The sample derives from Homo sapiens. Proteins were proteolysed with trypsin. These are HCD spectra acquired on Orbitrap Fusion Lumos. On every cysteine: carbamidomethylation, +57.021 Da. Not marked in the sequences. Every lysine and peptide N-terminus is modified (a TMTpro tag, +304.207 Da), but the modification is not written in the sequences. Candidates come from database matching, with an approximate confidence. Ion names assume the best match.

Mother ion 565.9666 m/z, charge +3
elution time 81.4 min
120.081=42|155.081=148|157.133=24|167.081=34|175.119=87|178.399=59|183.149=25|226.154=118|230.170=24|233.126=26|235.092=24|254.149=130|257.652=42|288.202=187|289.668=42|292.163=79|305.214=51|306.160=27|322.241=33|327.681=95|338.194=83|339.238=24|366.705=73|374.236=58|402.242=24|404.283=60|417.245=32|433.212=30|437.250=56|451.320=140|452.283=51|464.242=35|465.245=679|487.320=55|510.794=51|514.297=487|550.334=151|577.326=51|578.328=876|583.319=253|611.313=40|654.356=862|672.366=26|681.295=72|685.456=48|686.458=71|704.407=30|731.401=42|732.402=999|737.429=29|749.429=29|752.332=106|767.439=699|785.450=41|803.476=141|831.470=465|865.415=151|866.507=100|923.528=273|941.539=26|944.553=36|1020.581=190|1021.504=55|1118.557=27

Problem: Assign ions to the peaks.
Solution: 155.081 PG internal; 175.119 y1; 254.149 PGV internal; 257.652 y4++; 288.202 y2; 292.163 y5-H3PO4++; 305.214 tag ion; 327.681 y6-H3PO4++; 417.245 y3; 433.212 y7++; 437.250 a1; 465.245 b1; 510.794 y10-H3PO4++; 514.297 y4; 550.334 a2; 578.328 b2; 583.319 y5-H3PO4; 654.356 y6-H3PO4; 681.295 y5; 704.407 a4; 732.402 b4; 752.332 y6; 767.439 y7-H3PO4; 803.476 a5; 831.470 b5; 865.415 y7; 866.507 y8-H3PO4; 923.528 y9-H3PO4; 944.553 b6; 1020.581 y10-H3PO4; 1021.504 y9; 1118.557 y10

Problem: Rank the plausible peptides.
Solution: CLPGVLAS[Phospho]PELR (99%)

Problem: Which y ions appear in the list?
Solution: y1, y2, y3, y4, y5, y6, y7, y9 and y10.

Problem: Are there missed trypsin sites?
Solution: No missed sites.

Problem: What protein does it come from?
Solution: BCL-6 corepressor-like protein 1 (BCORL1, Q5H9F3), residues 489 to 500.

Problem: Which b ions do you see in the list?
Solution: b1, b2, b4, b5 and b6.